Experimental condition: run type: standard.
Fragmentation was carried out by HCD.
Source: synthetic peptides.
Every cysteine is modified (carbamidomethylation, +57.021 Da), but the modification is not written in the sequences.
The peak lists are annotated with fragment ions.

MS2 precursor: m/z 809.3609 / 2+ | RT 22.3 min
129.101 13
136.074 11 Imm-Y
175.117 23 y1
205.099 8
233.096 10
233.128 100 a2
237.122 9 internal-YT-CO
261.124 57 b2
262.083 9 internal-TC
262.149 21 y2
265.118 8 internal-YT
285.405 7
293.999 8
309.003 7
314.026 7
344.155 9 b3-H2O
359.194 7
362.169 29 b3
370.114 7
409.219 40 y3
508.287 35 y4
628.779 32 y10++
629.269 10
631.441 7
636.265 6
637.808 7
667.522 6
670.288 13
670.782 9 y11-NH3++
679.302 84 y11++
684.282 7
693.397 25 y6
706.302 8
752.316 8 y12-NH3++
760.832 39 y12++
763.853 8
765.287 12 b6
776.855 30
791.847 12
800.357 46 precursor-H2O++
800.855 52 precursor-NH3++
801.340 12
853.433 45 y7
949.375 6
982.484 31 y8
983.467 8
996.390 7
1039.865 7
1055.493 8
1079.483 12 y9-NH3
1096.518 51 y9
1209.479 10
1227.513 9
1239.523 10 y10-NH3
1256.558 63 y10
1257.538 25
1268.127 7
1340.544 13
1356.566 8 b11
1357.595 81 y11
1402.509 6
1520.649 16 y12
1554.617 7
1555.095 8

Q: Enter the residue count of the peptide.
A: 13 residues long.

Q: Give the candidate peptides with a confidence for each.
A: PYTCNECGKVFSR
Match confidence: 0.99
Other candidates: n/a

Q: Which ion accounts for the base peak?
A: m/z 233.128 is due to a2, that is, the first 2 residues (PY), charge 1+, minus CO.

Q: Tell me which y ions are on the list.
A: y1, y2, y3, y4, y6, y7, y8, y9, y10, y11 and y12.

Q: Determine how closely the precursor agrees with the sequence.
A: A theoretical m/z of 809.3611 puts the error at -0.2 ppm.

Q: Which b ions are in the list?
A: b2, b3, b6 and b11.